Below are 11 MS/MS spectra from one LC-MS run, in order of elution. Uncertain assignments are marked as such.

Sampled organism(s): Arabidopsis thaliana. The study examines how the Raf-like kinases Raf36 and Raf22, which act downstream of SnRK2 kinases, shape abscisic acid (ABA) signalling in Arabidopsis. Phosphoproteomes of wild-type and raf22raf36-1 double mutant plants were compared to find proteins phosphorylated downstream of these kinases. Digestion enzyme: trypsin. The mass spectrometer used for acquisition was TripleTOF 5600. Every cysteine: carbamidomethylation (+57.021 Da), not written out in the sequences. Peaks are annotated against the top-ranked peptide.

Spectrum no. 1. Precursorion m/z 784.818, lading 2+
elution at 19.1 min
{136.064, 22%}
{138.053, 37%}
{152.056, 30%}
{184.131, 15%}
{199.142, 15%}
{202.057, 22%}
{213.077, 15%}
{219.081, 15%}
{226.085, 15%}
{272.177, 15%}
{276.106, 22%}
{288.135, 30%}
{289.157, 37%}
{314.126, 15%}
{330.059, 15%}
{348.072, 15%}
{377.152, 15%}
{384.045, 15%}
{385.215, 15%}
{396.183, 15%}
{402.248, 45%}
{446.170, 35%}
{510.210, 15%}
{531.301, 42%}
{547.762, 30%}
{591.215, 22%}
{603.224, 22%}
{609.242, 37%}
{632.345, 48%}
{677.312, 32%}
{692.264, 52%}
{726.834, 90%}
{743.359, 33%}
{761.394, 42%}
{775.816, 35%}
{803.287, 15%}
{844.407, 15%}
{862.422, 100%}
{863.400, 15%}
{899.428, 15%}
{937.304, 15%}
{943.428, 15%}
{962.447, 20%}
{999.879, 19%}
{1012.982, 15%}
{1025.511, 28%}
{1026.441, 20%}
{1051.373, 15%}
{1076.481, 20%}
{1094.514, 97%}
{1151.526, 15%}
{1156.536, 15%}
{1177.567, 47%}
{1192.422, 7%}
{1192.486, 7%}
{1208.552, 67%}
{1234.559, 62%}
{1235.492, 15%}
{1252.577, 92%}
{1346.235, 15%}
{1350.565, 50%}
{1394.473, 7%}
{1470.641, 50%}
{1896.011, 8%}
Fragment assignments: 289.157: y2 | 402.248: y3 | 531.301: y4 | 632.345: y5 | 761.394: y6 | 862.422: y7 | 1025.511: y8 | 1192.486: y9 | 1350.565: y11 | 219.081: b2 | 276.106: b3 | 377.152: b4 | 937.304: b8 | 385.215: y3-NH3 | 743.359: y6-H2O | 844.407: y7-H2O | 1094.514: y9-H3PO4 | 547.762: y9-H3PO4++ | 1252.577: y11-H3PO4 | 446.170: b5-H3PO4 | 609.242: b6-H3PO4 | 775.816: precursor-H2O++
Match: AM(ox)GTS(ph)YTETELNR [99%]
Calculated monoisotopic mass: 1567.6226 Da
Intensity explained: 46%
From protein: Probable calcium-binding protein CML27 (CML27, Q9LE22)
Species: Arabidopsis thaliana

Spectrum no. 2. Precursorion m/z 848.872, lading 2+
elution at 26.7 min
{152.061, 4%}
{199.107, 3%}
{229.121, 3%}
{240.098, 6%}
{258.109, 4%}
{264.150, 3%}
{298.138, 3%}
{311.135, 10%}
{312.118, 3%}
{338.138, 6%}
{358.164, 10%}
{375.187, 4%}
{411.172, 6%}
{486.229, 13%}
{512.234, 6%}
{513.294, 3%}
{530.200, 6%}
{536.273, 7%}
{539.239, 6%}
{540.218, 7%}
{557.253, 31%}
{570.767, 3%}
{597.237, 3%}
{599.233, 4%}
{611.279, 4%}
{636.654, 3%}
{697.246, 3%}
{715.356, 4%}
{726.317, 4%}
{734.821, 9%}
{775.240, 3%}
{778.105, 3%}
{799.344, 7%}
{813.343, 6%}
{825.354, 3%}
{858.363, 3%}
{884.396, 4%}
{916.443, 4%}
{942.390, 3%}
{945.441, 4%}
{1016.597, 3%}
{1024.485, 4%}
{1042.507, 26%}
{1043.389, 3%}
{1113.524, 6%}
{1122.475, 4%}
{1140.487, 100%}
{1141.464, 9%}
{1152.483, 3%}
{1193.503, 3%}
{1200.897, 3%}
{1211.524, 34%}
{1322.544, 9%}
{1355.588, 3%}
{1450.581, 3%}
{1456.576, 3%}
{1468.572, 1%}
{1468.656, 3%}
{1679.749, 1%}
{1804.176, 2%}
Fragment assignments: 411.172: y3 | 611.279: y5 | 726.317: y6 | 813.343: y7 | 942.390: y8 | 1140.487: y10 | 1211.524: y11 | 1468.656: y13 | 734.821: y13++ | 229.121: b2 | 358.164: b3 | 486.229: b4 | 557.253: b5 | 884.396: b8 | 513.294: y5-H3PO4 | 715.356: y7-H3PO4 | 945.441: y9-H3PO4 | 1042.507: y10-H3PO4 | 1122.475: y10-H2O | 1113.524: y11-H3PO4 | 1193.503: y11-H2O | 1322.544: y12-NH3 | 539.239: b5-H2O | 1355.588: b13-H3PO4 | 240.098: EQ-H2O internal | 258.109: EQ internal
Match: DIEQAPTESDSLS(ph)PK [98%]
Calculated monoisotopic mass: 1695.7240 Da
Intensity explained: 69%

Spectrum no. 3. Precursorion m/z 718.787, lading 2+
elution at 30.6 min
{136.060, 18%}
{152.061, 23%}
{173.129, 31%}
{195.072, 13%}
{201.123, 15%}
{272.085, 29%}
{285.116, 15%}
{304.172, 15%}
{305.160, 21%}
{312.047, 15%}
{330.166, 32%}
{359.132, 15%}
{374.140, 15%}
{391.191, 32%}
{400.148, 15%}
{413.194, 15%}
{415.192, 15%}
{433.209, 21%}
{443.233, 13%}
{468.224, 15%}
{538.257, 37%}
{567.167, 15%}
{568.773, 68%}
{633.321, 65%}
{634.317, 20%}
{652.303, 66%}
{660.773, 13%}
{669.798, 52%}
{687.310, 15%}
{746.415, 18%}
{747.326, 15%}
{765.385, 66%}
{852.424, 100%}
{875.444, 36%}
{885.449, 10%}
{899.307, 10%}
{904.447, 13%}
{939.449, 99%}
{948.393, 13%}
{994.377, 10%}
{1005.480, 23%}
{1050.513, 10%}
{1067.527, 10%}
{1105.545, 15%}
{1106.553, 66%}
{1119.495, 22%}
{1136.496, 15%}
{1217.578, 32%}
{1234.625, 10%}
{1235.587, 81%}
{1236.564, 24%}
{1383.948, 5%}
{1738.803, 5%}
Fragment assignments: 391.191: y3 | 538.257: y4 | 652.303: y5 | 765.385: y6 | 852.424: y7 | 939.449: y8 | 899.307: b8 | 568.773: y10-H3PO4++ | 272.085: b3-H3PO4 | 400.148: b4-H3PO4 | 948.393: b9-H3PO4 | 669.798: precursor-H3PO4++ | 173.129: SL-CO internal | 201.123: SL internal
Match: SDS(ph)QSSLNFSER [75%]; S(ph)DSQSSLNFSER [25%]

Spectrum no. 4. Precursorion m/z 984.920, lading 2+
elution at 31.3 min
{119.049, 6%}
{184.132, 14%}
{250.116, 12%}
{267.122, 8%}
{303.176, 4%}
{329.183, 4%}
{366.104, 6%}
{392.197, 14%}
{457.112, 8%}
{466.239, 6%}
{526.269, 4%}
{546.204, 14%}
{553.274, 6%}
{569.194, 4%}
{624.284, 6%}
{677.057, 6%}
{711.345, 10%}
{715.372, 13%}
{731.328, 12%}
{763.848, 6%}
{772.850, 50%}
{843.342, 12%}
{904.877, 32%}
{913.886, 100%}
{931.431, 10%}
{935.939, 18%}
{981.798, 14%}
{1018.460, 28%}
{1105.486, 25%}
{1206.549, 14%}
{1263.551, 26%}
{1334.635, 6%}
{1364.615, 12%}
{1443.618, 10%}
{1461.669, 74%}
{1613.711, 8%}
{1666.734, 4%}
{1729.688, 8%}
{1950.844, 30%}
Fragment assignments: 466.239: y4 | 553.274: y5 | 711.345: y7 | 931.431: y9 | 1018.460: y10 | 1105.486: y11 | 1206.549: y12 | 1263.551: y13 | 1364.615: y14 | 1461.669: y15 | 731.328: y15++ | 1729.688: y17 | 913.886: y18++ | 772.850: y16-H3PO4++ | 904.877: y18-H2O++ | 935.939: precursor-H3PO4++ | 366.104: PST(ph) internal
Match: AAPST(ph)PTGTSSGYSASSGFR [85%]; AAPS(ph)TPTGTSSGYSASSGFR [10%]
Calculated monoisotopic mass: 1967.8262 Da
Intensity explained: 68%

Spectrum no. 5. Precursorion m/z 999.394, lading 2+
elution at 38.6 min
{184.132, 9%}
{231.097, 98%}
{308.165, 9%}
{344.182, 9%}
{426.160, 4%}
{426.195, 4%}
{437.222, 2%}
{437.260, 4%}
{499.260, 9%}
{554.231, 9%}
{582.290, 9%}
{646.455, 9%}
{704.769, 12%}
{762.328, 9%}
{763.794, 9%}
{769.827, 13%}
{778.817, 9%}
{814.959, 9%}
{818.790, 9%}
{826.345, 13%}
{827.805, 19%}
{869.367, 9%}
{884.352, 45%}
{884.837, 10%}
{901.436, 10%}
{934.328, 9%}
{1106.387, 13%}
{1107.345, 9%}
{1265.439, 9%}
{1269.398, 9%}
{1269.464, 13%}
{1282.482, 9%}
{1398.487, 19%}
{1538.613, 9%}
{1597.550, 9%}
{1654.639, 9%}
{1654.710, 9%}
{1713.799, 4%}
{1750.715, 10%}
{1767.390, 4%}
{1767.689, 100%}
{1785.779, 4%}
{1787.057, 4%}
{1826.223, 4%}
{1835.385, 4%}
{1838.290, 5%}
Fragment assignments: 231.097: y2 | 344.182: y3 | 437.222: b4 | 934.328: b8 | 1106.387: b10 | 1269.464: b11 | 1398.487: b12 | 827.805: b14++ | 1767.689: b15 | 884.352: b15++ | 582.290: y5-H2O | 778.817: b14-H3PO4++ | 818.790: b14-H2O++
Match: IGHESS(ph)ENGDYEQQIPD [45%]; IGHES(ph)SENGDYEQQIPD [40%]

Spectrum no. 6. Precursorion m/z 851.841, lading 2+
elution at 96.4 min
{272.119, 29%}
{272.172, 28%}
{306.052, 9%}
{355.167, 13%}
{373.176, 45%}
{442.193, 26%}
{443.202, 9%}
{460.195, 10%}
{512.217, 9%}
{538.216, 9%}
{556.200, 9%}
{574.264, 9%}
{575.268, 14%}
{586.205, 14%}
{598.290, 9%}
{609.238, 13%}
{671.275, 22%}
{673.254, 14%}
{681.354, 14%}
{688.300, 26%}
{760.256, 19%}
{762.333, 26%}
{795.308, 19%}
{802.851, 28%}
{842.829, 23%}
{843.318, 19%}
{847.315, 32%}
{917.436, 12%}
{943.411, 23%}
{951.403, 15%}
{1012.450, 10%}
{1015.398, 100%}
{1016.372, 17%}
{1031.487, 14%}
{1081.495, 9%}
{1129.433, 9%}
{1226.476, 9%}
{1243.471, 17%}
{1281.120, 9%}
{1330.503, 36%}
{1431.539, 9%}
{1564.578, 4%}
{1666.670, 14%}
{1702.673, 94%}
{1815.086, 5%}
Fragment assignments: 272.172: y2 | 586.205: y4 | 760.256: y6 | 847.315: y7 | 1015.398: y9 | 1129.433: y10 | 1243.471: y11 | 1330.503: y12 | 1431.539: y13 | 795.308: y15++ | 272.119: b3 | 373.176: b4 | 460.195: b5 | 688.300: b7 | 943.411: b10 | 575.268: y5-H3PO4 | 609.238: y5-CH4SO | 355.167: b4-H2O | 442.193: b5-H2O | 671.275: b7-NH3 | 1012.450: b11-H2O | 802.851: precursor-H3PO4++ | 842.829: precursor-H2O++ | 843.318: precursor-NH3++ | 1702.673: precursor
Match: (ac)-ASATSNNPASSSM(ox)S(ph)PR [90%]; (ac)-ASATSNNPASSS(ph)M(ox)SPR [5%]
Calculated monoisotopic mass: 1701.6665 Da
Intensity explained: 75%

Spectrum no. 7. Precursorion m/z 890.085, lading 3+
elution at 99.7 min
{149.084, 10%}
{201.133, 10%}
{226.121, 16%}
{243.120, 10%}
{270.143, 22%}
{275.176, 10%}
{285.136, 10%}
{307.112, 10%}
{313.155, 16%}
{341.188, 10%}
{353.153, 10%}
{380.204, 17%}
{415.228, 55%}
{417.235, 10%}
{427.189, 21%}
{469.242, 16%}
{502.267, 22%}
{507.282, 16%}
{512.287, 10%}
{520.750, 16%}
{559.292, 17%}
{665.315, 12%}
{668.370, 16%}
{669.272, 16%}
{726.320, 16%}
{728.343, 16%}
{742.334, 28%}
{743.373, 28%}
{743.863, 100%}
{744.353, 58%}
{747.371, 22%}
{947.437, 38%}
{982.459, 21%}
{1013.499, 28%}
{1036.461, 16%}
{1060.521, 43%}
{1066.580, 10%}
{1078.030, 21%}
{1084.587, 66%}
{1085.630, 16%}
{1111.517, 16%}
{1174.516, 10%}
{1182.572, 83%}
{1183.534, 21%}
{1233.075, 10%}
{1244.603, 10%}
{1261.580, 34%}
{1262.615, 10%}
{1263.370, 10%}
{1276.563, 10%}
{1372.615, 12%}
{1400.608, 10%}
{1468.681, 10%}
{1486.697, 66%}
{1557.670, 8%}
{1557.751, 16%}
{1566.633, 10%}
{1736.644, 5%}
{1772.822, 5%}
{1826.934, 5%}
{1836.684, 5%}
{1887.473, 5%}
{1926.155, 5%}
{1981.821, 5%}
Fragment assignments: 502.267: y5 | 559.292: y6 | 947.437: y9 | 1060.521: y10 | 1486.697: y14 | 743.863: y14++ | 1557.751: y15 | 1013.499: y20++ | 520.750: b9++ | 1182.572: b11 | 1233.075: b23++ | 728.343: y7-NH3 | 1372.615: y13-NH3 | 507.282: b10-H3PO4++ | 1084.587: b11-H3PO4 | 226.121: PQ internal | 313.155: PQS internal
Match: S(ph)LSFKPATQAAPQSNLSDWGSPNGK [70%]; SLS(ph)FKPATQAAPQSNLSDWGSPNGK [30%]

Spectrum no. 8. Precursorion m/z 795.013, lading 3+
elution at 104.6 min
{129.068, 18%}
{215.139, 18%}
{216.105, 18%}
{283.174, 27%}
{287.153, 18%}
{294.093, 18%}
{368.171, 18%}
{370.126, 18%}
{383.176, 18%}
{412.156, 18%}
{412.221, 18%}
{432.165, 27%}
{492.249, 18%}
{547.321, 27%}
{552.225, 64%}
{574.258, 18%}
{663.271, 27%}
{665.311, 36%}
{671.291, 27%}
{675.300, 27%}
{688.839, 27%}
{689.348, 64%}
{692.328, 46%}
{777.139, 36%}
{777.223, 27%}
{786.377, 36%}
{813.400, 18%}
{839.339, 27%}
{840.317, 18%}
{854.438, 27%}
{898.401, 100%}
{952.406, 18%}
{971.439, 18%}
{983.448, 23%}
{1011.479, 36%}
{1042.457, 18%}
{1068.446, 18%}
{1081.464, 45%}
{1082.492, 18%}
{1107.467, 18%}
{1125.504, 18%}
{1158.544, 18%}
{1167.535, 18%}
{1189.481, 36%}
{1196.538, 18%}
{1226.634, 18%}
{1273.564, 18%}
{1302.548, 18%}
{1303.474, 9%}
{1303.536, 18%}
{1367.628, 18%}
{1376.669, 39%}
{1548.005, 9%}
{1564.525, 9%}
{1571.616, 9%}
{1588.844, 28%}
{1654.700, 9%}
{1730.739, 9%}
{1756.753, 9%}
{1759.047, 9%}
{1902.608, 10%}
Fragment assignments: 552.225: y4 | 665.311: y5 | 1042.457: y8 | 1189.481: y9 | 1302.548: y10 | 839.339: b7 | 952.406: b8 | 1081.464: b9 | 671.291: b11++ | 1571.616: b13 | 1068.446: y17-H2O++ | 854.438: b8-H3PO4 | 492.249: b9-H3PO4++ | 1654.700: b14-CH4SO
Match: KTES(ph)ANQLELM(ox)DDFLEM(ox)EK [55%]; KT(ph)ESANQLELM(ox)DDFLEM(ox)EK [35%]

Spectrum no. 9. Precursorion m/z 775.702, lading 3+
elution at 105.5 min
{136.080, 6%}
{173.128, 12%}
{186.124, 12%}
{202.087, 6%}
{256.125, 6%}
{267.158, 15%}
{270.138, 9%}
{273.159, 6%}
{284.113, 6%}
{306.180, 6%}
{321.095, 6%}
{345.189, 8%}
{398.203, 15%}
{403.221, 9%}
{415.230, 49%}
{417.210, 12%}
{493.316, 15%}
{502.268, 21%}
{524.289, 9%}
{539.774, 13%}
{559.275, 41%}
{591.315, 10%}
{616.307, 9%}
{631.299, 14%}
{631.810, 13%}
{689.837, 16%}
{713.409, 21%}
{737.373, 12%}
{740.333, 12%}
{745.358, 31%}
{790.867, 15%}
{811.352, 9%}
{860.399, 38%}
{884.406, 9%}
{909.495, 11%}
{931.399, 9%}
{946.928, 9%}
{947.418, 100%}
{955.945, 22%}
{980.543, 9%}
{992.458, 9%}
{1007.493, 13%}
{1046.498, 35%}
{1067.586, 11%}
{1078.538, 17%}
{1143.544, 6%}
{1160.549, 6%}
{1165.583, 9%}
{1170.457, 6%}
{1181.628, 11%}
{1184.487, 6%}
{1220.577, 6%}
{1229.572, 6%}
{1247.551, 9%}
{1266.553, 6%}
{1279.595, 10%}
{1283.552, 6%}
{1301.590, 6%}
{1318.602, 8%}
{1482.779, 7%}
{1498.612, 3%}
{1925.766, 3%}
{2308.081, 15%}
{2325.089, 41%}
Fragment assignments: 415.230: y4 | 502.268: y5 | 559.275: y6 | 745.358: y7 | 860.399: y8 | 947.418: y9 | 1046.498: y10 | 1160.549: y11 | 1247.551: y12 | 1318.602: y13 | 740.333: b6 | 1007.493: b9 | 1078.538: b10 | 539.774: b10++ | 1165.583: b11 | 1279.595: b12 | 689.837: b13++ | 790.867: b15++ | 955.945: b18++ | 186.124: y2-H2O | 398.203: y4-NH3 | 1229.572: y12-H2O | 1301.590: y13-NH3 | 417.210: b4-H3PO4 | 273.159: b5-H3PO4++ | 713.409: b7-H3PO4 | 980.543: b10-H3PO4 | 1067.586: b11-H3PO4 | 1181.628: b12-H3PO4 | 591.315: b12-H3PO4++ | 631.299: b12-H2O++ | 1482.779: b15-H3PO4 | 946.928: b18-H2O++ | 2325.089: precursor
Match: S(ph)LSFKPAPVASNVSDWGSPNGK [70%]; SLS(ph)FKPAPVASNVSDWGSPNGK [25%]

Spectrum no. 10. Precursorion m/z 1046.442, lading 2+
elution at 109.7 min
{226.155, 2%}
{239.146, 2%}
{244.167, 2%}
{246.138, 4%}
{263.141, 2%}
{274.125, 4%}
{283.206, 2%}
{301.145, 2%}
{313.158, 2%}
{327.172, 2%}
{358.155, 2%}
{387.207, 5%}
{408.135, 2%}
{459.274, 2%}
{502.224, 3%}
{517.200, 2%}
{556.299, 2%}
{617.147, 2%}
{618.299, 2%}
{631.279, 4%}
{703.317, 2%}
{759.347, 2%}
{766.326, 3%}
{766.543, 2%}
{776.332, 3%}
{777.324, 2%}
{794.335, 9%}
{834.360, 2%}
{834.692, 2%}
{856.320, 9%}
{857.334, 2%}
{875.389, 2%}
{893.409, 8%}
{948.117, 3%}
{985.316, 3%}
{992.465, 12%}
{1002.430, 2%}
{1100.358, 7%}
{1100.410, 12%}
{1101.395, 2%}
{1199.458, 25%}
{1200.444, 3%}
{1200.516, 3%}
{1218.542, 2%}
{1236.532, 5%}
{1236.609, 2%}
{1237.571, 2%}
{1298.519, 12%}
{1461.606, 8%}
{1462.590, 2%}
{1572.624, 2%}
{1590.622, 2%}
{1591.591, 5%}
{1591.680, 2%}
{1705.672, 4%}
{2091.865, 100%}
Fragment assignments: 244.167: y2 | 856.320: y7 | 1100.410: y9 | 1199.458: y10 | 1298.519: y11 | 1461.606: y12 | 1590.622: y13 | 1705.672: y14 | 274.125: b2 | 387.207: b3 | 502.224: b4 | 631.279: b5 | 794.335: b6 | 893.409: b7 | 992.465: b8 | 1236.532: b10 | 226.155: y2-H2O | 1002.430: y9-H3PO4 | 1572.624: y13-H2O | 776.332: b6-H2O | 875.389: b7-H2O | 1218.542: b10-H2O | 2091.865: precursor | 263.141: YV internal
Match: CLLDEYVVDEPSCST(ph)PK [50%]; CLLDEYVVDEPSCS(ph)TPK [20%]; CLLDEYVVDEPS(ph)CSTPK [20%]

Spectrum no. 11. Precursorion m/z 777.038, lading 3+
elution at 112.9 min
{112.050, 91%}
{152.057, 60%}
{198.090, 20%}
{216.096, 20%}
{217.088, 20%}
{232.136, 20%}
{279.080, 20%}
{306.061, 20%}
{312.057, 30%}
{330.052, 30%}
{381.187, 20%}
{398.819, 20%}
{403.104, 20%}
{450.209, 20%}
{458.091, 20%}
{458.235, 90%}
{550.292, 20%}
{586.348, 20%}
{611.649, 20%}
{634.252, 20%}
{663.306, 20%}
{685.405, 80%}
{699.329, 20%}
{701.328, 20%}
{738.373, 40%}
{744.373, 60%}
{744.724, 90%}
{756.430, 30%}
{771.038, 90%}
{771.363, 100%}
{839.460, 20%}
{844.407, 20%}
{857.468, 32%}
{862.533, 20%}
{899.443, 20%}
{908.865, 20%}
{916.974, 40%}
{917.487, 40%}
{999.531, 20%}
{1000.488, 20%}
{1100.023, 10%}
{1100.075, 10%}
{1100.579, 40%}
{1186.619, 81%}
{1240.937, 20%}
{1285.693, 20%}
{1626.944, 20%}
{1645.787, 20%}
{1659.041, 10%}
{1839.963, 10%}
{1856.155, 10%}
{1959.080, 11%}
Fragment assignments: 232.136: y2 | 458.235: y4 | 685.405: y6 | 756.430: y7 | 857.468: y8 | 550.292: y10++ | 1186.619: y11 | 1285.693: y12 | 916.974: y17++ | 1000.488: y18++ | 839.460: y8-H2O | 1645.787: b16-H3PO4 | 744.373: precursor-H3PO4+++ | 771.038: precursor-H2O+++ | 771.363: precursor-NH3+++ | 216.096: SQ internal
Match: ESLS(ph)PGQQHVSQNTAVKPEGR [85%]; ES(ph)LSPGQQHVSQNTAVKPEGR [15%]
Calculated monoisotopic mass: 2328.0860 Da
Intensity explained: 45%